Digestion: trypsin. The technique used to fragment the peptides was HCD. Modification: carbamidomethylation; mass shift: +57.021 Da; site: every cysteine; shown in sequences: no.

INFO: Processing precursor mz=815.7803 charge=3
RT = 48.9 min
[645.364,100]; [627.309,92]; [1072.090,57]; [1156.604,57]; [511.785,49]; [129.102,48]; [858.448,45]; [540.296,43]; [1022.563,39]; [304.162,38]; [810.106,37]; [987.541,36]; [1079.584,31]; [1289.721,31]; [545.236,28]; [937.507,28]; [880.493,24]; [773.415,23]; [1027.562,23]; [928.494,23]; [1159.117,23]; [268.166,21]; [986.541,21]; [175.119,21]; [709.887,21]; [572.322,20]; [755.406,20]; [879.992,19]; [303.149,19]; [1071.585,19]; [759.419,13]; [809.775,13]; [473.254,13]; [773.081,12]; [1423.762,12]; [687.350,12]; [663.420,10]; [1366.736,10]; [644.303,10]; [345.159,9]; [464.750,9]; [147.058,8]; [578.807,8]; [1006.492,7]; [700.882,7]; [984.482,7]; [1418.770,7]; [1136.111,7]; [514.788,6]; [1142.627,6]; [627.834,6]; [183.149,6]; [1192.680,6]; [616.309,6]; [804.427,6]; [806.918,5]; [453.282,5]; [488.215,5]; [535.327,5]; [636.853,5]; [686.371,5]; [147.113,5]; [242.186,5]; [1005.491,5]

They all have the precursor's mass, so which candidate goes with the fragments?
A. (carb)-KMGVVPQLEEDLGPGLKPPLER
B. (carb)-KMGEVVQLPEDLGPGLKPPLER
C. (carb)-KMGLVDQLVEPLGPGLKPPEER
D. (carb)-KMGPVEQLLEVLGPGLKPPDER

C. A count of matched b and y ions gives 6 for A, 11 for B, 30 for C and 6 for D.

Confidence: 0.99
Peak identities:
y1	175.119
LK internal	242.186
PLG internal	268.166
b2	303.149
y2	304.162
b8^2+	464.750
b4	473.254
y9^2+	511.785
PLGPGL internal	535.327
y10^2+	540.296
b5	572.322
b10^2+	578.807
y5	627.309
y12-NH3^2+	636.853
y12^2+	645.364
b6	687.350
y13-H2O^2+	700.882
y13^2+	709.887
y6	755.406
y14^2+	759.419
precursor-H2O^3+	809.775
precursor-NH3^3+	810.106
y16^2+	879.992
y16^2+ isotope	880.493
b8	928.494
y17^2+	937.507
y9	1022.563
b9	1027.562
b20^2+	1071.585
y20^2+	1072.090
y10	1079.584
b21^2+	1136.111
b10	1156.604
y11	1192.680
y12	1289.721
b12	1366.736
y13	1418.770
b13	1423.762